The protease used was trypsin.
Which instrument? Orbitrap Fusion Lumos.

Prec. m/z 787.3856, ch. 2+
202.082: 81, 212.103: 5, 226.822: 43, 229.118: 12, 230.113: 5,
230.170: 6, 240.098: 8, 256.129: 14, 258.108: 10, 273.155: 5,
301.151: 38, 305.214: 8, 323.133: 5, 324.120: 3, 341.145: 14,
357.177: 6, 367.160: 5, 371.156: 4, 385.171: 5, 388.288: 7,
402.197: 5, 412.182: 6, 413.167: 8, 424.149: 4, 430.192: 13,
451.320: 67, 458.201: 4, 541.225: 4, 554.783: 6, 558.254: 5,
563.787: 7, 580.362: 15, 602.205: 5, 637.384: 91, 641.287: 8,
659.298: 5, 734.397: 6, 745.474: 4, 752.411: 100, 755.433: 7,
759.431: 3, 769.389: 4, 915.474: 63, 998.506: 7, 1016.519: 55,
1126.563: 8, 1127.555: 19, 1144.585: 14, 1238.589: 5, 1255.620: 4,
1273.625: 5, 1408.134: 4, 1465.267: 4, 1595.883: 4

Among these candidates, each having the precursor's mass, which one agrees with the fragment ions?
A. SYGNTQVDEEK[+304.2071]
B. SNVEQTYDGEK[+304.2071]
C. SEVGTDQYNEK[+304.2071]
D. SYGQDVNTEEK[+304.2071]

It is B, SNVEQTYDGEK[+304.2071]. The matched b and y ions number 2 for A, 13 for B, 2 for C and 2 for D.

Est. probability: 99%
Labelled peaks: b2 202.082, int(QT-H2O) 212.103, int(VE) 229.118, int(QT) 230.113, int(EQ-H2O) 240.098, int(EQ) 258.108, a3 273.155, b3 301.151, whole tag 305.214, int(VEQ) 357.177, a4 402.197, b4-H2O 412.182, b4-NH3 413.167, b4 430.192, y1 451.320, b5-NH3 541.225, b5 558.254, y7-H2O 2+ 563.787, y2 580.362, y3 637.384, b6-H2O 641.287, b6 659.298, y4-H2O 734.397, y4 752.411, y5 915.474, y6-H2O 998.506, y6 1016.519, y7-H2O 1126.563, y7-NH3 1127.555, y7 1144.585, y8-H2O 1255.620, y8 1273.625